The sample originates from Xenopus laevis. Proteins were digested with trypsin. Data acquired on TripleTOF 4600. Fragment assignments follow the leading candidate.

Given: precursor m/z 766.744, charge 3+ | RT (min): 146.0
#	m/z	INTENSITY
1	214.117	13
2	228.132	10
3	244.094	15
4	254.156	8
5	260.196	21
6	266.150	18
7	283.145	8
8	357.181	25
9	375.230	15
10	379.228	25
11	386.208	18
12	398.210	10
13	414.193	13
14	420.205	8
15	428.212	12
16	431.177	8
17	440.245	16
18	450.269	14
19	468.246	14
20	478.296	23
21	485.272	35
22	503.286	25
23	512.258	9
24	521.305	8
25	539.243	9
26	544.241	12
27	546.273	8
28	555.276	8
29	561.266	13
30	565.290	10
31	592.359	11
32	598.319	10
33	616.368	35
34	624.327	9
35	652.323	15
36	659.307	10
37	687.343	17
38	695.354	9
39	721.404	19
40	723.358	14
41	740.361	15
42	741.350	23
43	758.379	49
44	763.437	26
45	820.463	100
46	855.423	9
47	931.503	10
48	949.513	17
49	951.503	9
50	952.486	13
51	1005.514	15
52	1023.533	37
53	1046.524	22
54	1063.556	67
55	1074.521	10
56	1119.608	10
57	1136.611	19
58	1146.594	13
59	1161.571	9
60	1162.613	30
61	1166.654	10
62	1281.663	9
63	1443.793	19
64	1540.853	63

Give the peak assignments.
260.20 is y2, 375.23 is y3, 503.29 is y4, 616.37 is y5, 763.44 is y6, 820.46 is y7, 949.51 is y8, 1063.56 is y9, 1162.61 is y10, 1443.79 is y13, 1540.85 is y14, 386.21 is b4, 485.27 is b5, 687.34 is b7, 758.38 is b8, 855.42 is b9, 952.49 is b10, 1023.53 is b11, 1136.61 is b12, 931.50 is y8-H2O, 1046.52 is y9-NH3, 254.16 is b3-H2O, 468.25 is b5-NH3, 555.28 is b6-NH3, 740.36 is b8-H2O, 741.35 is b8-NH3, 1005.51 is b11-H2O, 244.09 is int NE, 357.18 is int LQD

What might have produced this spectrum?
ASLNVSDAPPALVNEGFLQDIK
Chance of being right: 0.99